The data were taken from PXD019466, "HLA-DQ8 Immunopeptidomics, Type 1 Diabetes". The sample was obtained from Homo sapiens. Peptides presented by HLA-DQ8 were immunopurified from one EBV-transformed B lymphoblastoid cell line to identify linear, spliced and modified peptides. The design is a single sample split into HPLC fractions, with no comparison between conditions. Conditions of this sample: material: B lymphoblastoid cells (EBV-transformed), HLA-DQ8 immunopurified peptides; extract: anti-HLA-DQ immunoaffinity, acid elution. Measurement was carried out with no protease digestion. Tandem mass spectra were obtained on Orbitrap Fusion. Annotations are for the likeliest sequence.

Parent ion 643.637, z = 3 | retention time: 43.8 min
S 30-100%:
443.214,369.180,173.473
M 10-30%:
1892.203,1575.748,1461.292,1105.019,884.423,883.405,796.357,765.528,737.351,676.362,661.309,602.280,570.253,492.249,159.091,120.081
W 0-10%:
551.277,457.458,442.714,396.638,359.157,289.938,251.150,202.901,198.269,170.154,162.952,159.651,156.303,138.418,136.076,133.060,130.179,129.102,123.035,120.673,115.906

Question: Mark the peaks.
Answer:
y_1 +N: 133.060
y_3 +PE: 359.157
y_5 +KD: 602.280
b_2 +HL: 251.150
b_4 +HY: 551.277
b_5 +W: 737.351
b_5++: 369.180
b_6 +F: 884.423
b_6++: 442.714
b_7++ +V: 492.249
imm(F): 120.081
imm(Y): 136.076
imm(W): 159.091

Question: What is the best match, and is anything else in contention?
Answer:
  HLHYWFVESQKDPEN: 99%

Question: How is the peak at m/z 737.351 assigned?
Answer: The peak at m/z 737.351 belongs to b_5, i.e. the first 5 residues (HLHYW), charge 1+.

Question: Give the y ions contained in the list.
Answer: y1, y3 and y5.

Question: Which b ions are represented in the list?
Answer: b2, b4, b5, b6 and b7.